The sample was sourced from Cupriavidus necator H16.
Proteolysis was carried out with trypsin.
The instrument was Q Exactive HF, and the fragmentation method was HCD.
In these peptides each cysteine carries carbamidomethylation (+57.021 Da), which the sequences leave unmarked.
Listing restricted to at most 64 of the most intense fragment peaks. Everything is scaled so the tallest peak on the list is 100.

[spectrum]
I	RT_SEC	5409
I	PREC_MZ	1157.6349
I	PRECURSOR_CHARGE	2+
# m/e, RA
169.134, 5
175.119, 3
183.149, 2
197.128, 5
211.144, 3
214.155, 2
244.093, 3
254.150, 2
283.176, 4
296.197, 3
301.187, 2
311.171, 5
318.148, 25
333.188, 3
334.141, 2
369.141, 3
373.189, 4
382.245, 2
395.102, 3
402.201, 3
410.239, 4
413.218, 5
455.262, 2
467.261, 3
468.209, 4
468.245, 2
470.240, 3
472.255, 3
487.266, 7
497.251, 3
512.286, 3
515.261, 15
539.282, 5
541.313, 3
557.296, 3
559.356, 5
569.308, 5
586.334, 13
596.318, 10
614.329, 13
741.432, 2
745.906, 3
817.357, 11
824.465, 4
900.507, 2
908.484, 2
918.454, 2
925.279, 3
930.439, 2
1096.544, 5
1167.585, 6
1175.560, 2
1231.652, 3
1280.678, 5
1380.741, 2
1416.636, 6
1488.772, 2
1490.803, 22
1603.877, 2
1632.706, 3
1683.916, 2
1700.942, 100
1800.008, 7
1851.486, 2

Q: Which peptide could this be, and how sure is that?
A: {"GFGGPVVPLPLLAGMFSDLLGTR": 0.99}

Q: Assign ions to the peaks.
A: internal-PV-CO 169.134, y1 175.119, internal-PL-CO 183.149, internal-PV 197.128, internal-PL 211.144, internal-GPV 254.150, internal-PVV 296.197, internal-GGPV 311.171, y3 333.188, internal-LAGM 373.189, a6 487.266, b6-H2O 497.251, b6 515.261, y5 559.356, a7 586.334, b7-H2O 596.318, b7 614.329, y14++ 745.906, b9 824.465, y17++ 900.507, y8 908.484, y10 1096.544, y11 1167.585, y14 1490.803, y15 1603.877, y16-NH3 1683.916, y16 1700.942, y17 1800.008

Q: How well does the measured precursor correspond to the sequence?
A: Calculated m/z: 1157.6350; error: -0.1 ppm.